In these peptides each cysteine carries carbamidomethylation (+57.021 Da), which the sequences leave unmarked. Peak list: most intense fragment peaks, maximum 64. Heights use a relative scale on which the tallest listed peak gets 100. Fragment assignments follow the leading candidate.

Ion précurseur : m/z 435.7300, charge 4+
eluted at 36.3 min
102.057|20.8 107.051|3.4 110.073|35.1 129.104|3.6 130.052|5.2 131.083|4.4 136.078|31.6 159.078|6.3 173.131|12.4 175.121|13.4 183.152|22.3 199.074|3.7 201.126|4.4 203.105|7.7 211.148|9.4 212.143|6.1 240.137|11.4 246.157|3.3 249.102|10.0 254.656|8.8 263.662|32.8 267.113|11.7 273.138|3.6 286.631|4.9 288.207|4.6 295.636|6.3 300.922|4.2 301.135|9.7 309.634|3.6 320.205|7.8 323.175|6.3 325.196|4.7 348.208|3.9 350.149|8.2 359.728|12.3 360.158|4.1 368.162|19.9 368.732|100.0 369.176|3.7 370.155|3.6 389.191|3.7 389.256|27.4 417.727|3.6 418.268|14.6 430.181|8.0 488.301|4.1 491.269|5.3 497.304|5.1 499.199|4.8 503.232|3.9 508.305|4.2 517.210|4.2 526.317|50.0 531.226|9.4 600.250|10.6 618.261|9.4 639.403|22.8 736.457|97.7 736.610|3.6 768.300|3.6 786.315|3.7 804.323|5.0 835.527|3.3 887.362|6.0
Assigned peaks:
102.057,Imm-E
110.073,Imm-H
131.083,internal-GT-CO
136.078,Imm-Y
159.078,internal-GT
173.131,internal-TV-CO
175.121,y1
183.152,internal-PL-CO
201.126,internal-TV
203.105,a2
211.148,internal-PL
246.157,y6+++
249.102,internal-EH-H2O
254.656,y4-H2O++
263.662,y4++
267.113,internal-EH
273.138,internal-HY-CO
288.207,y2
301.135,internal-HY
309.634,b5++
320.205,y5++
348.208,internal-PLH
350.149,b3-H2O
359.728,y6-H2O++
368.162,b3
368.732,y6++
389.256,y3
418.268,y7++
430.181,internal-EHY
488.301,y9-H2O++
497.304,y9++
503.232,a4
508.305,y4-H2O
517.210,internal-EHYS
526.317,y4
531.226,b4
600.250,b5-H2O
618.261,b5
639.403,y5
736.457,y6
786.315,b7-H2O
804.323,b7
835.527,y7
887.362,b8-H2O
Leading candidate: TEHYSEGTVPLHTLR, 0.99
PTMs: none
Error: +15.5 ppm
Explained intensity: 88%
Cleavages seen: 12 of 14
Protein match: Small ribosomal subunit protein uS3 (rpsC, A0A1D2KUI7)
Protein positions: 164-178
Organism: Brochothrix thermosphacta
Precursor neutral mass: 1738.891 Da
Order taken from the database: T1-H3

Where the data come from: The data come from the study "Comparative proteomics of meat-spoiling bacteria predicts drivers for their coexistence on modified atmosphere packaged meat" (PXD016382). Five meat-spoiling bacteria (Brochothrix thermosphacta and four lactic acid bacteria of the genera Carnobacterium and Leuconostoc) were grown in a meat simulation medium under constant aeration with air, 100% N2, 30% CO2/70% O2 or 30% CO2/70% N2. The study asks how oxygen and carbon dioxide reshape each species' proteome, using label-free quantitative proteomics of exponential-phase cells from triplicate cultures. Conditions of this sample: material: bacterial cells; medium: meat simulation medium; time: exponential growth phase. Digestion was done with trypsin. Note that the data were acquired on Q Exactive HF-X with HCD fragmentation.